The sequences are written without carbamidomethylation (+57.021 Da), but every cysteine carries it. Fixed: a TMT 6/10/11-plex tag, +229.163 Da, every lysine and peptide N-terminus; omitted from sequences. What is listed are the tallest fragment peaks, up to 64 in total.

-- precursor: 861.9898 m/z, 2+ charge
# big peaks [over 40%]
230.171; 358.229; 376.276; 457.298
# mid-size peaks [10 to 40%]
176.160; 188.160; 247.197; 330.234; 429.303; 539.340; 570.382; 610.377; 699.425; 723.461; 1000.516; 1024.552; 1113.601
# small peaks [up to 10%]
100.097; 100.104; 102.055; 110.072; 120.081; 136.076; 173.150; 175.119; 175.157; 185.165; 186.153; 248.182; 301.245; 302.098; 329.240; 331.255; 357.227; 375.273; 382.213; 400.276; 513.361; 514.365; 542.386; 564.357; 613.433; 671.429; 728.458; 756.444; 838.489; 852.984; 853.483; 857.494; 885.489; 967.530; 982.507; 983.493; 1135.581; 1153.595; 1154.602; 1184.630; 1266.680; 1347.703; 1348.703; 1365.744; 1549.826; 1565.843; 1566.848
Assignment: QVLEGEDIAYK (0.99)
PTMs: only the fixed ones
Formula: C72[13C]8H129N15[15N]2O24
Precursor error: +2.6 ppm
Source protein: Lamin-B2 (Lmnb2, P21619)
Protein positions: 482-492
Species: Mus musculus
Neutral mass: 1721.965 Da
Stretches of unproven order: none
Matched peaks:
y1: 376.276
y2: 539.340
y3: 610.377
y4: 723.461
y5: 838.489
y6: 967.530
y7: 1024.552
y8: 1153.595
y9: 1266.680
y10: 1365.744
b1: 358.229
b2: 457.298
b3: 570.382
b4: 699.425
b5: 756.444
b6: 885.489
b7: 1000.516
b8: 1113.601
b9: 1184.630
b10: 1347.703
y8-H2O: 1135.581
b7-H2O: 982.507
b7-NH3: 983.493
a1: 330.234
a2: 429.303
a3: 542.386
a4: 671.429
a6: 857.494
prec-H2O^2+: 852.984
prec-NH3^2+: 853.483
int. GED: 302.098
immonium E: 102.055
immonium Y: 136.076
intact tag: 230.171
y8 isotope: 1154.602
b10 isotope: 1348.703

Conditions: The sample derives from Mus musculus. Recorded for this sample: strain: C57BL/6 background; material: tibialis anterior muscle; health: mixed: healthy and Duchenne muscular dystrophy models; multiplexed genotypes: wild type, mdx, mdx52 (3 mice each); fraction: IEF fraction 29. Proteins were digested with trypsin. MS instrument: Q Exactive | fragmentation: HCD.